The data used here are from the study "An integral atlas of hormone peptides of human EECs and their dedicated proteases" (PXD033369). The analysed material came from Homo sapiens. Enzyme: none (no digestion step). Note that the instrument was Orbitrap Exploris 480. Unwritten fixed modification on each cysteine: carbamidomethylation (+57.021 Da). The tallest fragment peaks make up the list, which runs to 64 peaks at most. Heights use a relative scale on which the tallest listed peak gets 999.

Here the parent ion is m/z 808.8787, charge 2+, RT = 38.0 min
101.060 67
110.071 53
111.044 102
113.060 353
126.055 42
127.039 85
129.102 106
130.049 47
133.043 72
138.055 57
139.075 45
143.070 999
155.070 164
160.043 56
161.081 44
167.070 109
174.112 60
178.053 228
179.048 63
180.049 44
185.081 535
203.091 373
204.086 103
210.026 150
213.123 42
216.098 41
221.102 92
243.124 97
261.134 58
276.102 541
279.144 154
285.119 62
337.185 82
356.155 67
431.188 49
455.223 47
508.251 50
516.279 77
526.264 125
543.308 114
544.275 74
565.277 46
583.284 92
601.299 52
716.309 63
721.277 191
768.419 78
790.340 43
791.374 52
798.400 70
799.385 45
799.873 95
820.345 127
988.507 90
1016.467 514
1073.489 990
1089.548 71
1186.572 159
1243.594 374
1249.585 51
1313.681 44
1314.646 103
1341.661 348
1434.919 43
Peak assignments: 133.04: imm(C(cam)), 179.05: y1, 216.10: b3, 276.10: y2, 285.12: b4-H2O, 356.16: b5-H2O, 431.19: b6, 516.28: a7, 526.26: b7-H2O, 544.28: b7, 583.28: b8-H2O, 601.30: b8, 721.28: y5, 799.87: prec-H2O++, 820.35: y6, 1016.47: y8, 1073.49: y9, 1186.57: y10, 1243.59: y11, 1341.66: b14
Proposed sequence: GASSAGLGPVVRCEPC
Probability correct: 99%
Calculated monoisotopic mass: 1615.7447 Da
Mass error: -1.1 ppm
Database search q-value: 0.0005
From protein: Insulin-like growth factor-binding protein 3 (IGFBP3, P17936)
Protein's organism: Homo sapiens
Precursor neutral mass: 1615.743 Da
Stretches of unproven order: G1-S3, S4-A5, P9-V10, R12-E14